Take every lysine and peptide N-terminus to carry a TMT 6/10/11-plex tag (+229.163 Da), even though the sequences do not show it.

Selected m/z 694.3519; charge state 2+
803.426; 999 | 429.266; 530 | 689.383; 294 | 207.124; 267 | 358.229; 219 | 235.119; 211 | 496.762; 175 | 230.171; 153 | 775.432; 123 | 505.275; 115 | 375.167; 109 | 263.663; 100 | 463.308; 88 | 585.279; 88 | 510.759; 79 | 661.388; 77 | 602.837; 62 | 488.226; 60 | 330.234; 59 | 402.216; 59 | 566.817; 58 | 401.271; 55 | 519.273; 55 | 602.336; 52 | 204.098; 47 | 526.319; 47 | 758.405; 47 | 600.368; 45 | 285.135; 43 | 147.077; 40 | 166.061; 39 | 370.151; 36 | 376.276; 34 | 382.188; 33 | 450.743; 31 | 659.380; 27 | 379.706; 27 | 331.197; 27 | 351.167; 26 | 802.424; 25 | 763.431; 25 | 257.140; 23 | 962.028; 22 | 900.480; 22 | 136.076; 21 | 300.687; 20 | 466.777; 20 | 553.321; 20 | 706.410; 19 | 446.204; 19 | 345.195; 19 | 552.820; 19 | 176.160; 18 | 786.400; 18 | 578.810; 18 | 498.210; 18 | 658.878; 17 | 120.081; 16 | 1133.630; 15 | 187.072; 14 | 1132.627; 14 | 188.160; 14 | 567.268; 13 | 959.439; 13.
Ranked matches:
- QAPYNPHFGQ [99%]
Measured neutral mass: 1386.689 Da
Explained peaks:
* 120.081 = Imm-F
* 136.076 = Imm-Y
* 147.077 = y1
* 187.072 = y2-NH3
* 204.098 = y2
* 207.124 = int PH-CO
* 230.171 = tag ion
* 235.119 = int PH
* 257.140 = int HF-CO
* 285.135 = int HF
* 330.234 = a1
* 351.167 = y3
* 358.229 = b1
* 375.167 = int PYN
* 382.188 = int PHF
* 401.271 = a2
* 429.266 = b2
* 446.204 = int APYN
* 488.226 = y4
* 510.759 = b7-NH3²⁺
* 519.273 = b7²⁺
* 526.319 = b3
* 585.279 = y5
* 661.388 = a4
* 689.383 = b4
* 775.432 = a5
* 786.400 = b5-NH3
* 803.426 = b5
* 900.480 = b6
* 959.439 = y8

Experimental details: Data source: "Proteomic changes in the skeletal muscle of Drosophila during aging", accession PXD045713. Material from Drosophila melanogaster was analysed. Protein digestion was performed with trypsin. Fragmentation by HCD; spectra measured on Orbitrap Fusion.